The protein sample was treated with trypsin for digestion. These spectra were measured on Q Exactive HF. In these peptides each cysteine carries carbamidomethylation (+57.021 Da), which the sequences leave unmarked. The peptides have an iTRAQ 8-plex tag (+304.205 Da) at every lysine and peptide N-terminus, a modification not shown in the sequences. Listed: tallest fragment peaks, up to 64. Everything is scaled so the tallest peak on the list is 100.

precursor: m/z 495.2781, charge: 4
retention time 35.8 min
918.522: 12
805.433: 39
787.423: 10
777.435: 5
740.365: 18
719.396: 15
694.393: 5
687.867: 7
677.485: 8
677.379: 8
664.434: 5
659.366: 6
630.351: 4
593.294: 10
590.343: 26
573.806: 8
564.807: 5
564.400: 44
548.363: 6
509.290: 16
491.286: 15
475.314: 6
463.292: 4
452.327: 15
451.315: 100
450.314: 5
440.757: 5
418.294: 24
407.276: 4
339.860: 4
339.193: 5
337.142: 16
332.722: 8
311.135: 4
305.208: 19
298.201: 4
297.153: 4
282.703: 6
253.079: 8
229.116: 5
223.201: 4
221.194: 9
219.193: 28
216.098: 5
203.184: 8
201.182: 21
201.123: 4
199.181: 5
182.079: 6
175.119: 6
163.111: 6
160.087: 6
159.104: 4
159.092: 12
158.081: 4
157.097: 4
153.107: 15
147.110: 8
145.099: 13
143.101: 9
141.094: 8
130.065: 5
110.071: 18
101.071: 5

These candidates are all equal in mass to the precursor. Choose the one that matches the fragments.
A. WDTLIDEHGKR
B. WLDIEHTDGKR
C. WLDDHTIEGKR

WLDIEHTDGKR, option B.

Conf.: 99%
Fragment assignments:
* 110.071 = imm(H)
* 159.092 = imm(W)
* 175.119 = y1
* 305.208 = tag ion
* 332.722 = y3++
* 339.860 = y6+++
* 440.757 = y5++
* 463.292 = a1
* 491.286 = b1
* 509.290 = y6++
* 564.807 = y7-H2O++
* 573.806 = y7++
* 630.351 = y8++
* 664.434 = y3
* 687.867 = y9++
* 719.396 = b3